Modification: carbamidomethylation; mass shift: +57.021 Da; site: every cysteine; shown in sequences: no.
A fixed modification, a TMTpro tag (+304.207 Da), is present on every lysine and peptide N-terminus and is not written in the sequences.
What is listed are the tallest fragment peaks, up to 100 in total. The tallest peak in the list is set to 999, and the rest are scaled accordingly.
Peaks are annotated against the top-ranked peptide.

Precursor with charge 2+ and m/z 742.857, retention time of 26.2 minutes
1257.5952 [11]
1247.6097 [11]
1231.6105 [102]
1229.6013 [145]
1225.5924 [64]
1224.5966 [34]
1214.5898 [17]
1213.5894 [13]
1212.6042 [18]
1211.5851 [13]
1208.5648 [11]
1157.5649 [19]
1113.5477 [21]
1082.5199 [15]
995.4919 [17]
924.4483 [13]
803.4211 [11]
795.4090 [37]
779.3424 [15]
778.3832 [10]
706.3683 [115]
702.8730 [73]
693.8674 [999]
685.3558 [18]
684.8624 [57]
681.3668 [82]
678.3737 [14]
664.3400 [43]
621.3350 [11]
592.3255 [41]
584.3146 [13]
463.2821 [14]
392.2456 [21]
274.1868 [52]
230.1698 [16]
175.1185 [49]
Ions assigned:
175.1185 → y1
274.1868 → y2
779.3424 → y7
392.2456 → b1
463.2821 → b2
592.3255 → b3
706.3683 → b4
803.4211 → b5
584.3146 → y6-H3PO4
681.3668 → y7-H3PO4
795.4090 → y8-H3PO4
924.4483 → y9-H3PO4
995.4919 → y10-H3PO4
1113.5477 → b9-H3PO4
1212.6042 → b10-H3PO4
678.3737 → a4
693.8674 → precursor-H3PO4^2
Leading candidate: SAENPPSGS(+79.97)VR (confidence 0.65); SAENPPS(+79.97)GSVR (confidence 0.35)
Same sequence; the site is what is uncertain.
Neutral mass: 1483.699 Da

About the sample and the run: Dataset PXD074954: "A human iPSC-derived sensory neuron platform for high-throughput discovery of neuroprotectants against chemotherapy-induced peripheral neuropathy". The sample was obtained from Homo sapiens. The sample: run type: fraction series; extract: Fe-NTA phosphopeptide enrichment; fraction: 7. Protease: trypsin. Data were collected with HCD fragmentation on Orbitrap Ascend.